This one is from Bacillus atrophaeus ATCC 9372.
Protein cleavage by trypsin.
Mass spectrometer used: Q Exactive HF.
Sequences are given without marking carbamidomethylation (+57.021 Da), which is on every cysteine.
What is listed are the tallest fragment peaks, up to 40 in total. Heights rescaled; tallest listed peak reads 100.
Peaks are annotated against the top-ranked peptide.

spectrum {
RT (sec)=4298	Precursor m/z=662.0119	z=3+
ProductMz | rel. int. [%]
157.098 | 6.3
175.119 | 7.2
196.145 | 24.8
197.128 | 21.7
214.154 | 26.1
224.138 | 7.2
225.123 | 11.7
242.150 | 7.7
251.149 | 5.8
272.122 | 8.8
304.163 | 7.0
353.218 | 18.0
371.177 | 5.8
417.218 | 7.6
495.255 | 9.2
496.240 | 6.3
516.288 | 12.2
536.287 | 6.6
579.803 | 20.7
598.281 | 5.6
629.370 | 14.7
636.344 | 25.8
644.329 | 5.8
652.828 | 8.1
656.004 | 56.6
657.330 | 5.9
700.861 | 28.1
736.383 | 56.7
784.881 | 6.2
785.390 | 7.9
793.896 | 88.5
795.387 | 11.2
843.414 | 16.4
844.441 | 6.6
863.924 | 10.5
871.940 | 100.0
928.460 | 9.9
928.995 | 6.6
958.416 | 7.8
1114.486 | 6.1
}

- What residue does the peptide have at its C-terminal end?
  Arginine (R).

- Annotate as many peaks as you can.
  internal GV at 157.098 | y1+ at 175.119 | a2+ at 214.154 | b2-H2O+ at 224.138 | b2-NH3+ at 225.123 | b2+ at 242.150 | internal GVD at 272.122 | y4+ at 417.218 | b5-H2O+ at 495.255 | b5-NH3+ at 496.240 | y5+ at 516.288 | y10++ at 536.287 | y11++ at 579.803 | y6+ at 629.370 | y12++ at 636.344 | precursor-H2O+++ at 656.004 | y13++ at 700.861 | y14++ at 736.383 | y15-NH3++ at 785.390 | y15++ at 793.896 | y17++ at 871.940

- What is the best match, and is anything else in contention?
  QLGVDAELSGRNDIVANGR [99%]

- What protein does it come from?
  lipoate--protein ligase (BATR1942_02735, A0ABM5LUJ0), residues 112 to 130.

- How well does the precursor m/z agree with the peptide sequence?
  Taking 662.0117 as the calculated m/z, the error equals +0.3 ppm.